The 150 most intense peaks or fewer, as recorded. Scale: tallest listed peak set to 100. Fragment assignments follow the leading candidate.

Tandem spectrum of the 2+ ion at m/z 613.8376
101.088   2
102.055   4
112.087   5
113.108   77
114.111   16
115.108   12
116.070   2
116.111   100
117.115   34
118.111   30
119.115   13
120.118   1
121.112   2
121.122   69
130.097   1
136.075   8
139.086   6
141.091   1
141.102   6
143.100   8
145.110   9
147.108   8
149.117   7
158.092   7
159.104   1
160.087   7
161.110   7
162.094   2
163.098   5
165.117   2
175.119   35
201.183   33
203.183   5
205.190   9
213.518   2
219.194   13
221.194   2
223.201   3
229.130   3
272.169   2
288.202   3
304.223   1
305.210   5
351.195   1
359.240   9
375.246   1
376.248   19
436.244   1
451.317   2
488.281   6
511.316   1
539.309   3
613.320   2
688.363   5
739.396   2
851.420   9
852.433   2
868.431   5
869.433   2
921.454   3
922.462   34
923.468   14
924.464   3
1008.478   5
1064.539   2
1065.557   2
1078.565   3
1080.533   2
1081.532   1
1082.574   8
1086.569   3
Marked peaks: 175.119 = y1, 359.240 = y3, 488.281 = y4, 688.363 = y6, 851.420 = y7, 376.248 = b1, 539.309 = b2, 739.396 = b4, 868.431 = b5, 158.092 = y1-NH3, 229.130 = y2-NH3, 511.316 = a2, 102.055 = E immonium, 112.087 = R-NH3 immonium, 136.075 = Y immonium, 305.210 = cleaved tag, 113.108 = reporter, 114.111 = reporter, 115.108 = reporter, 116.111 = reporter, 117.115 = reporter, 118.111 = reporter, 119.115 = reporter, 120.118 = reporter, 121.112 = reporter, 121.122 = reporter, 869.433 = b5 iso1
Proposed peptide: [iTRAQ8plex]-AYAEELAR (confident)
Calculated monoisotopic mass: 1225.6610 Da
Precursor mass error: -0.3 ppm
Cleavages seen: 5 of 7
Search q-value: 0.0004
Precursor neutral mass: 1225.661 Da

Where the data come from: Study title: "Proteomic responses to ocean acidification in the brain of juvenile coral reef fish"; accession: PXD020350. Material from Acanthochromis polyacanthus was analysed. The digest was prepared with trypsin. Mass spectrometer used: Q Exactive HF.